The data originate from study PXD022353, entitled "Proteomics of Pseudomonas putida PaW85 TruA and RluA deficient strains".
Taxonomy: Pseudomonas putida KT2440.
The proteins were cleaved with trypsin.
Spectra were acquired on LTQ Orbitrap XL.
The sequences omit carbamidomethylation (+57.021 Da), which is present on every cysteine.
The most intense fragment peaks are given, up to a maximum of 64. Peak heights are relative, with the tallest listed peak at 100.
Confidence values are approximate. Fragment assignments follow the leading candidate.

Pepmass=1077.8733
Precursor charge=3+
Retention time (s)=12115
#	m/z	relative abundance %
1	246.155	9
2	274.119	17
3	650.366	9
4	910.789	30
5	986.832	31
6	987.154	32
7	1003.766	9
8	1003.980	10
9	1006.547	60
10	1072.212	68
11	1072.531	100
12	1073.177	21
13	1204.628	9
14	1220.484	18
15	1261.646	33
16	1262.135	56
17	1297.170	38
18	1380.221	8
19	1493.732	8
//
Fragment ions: 246.155 [y2]; 650.366 [y12 2+]; 1006.547 [y18 2+]; 1204.628 [y22 2+]; 1261.646 [y23 2+]; 1297.170 [y24 2+]; 986.832 [y27 3+]; 274.119 [b2]; 1493.732 [b27 2+]; 1072.212 [precursor-NH3 3+]
Potential peptides:
1. SWVEHANGHSDFPLQNLPLGIFSRPGEAR, 0.90
PTMs: none
Explained intensity: 50%
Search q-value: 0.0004
Protein match: fumarylacetoacetase (hmgB, Q88E48)
Location: 9-37
Species: Pseudomonas putida
Neutral mass: 3230.598 Da